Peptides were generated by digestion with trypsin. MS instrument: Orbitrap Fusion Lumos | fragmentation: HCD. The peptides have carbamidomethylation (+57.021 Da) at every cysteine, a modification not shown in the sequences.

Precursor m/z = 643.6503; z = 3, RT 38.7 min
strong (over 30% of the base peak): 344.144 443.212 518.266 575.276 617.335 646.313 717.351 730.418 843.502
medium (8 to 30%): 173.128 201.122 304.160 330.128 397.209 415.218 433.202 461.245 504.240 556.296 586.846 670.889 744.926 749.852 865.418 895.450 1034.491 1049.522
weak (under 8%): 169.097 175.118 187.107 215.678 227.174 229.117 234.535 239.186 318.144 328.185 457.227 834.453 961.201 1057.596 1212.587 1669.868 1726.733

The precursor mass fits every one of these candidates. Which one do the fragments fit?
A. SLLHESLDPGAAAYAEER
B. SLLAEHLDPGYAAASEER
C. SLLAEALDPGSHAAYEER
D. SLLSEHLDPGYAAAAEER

Select D (SLLSEHLDPGYAAAAEER). The number of matched b and y ions is 8 for A, 4 for B, 4 for C and 12 for D.

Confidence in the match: high
Ion assignments: a2 173.128; y1 175.118; b2 201.122; y2 304.160; internal PGY 318.144; internal AEE 330.128; y3 433.202; y4 504.240; y5 575.276; y6 646.313; y7 717.351; b8 895.450; y10 1034.491; b10 1049.522; b11 1212.587
Likely also present: IDDVILVGGQTR, charge 2, m/z 643.36; its peaks: b2 229.117; b3 344.144; b4 443.212; y4 461.245; y5 518.266; b5 556.296; y6 617.335; y7 730.418; y8 843.502; y10 1057.596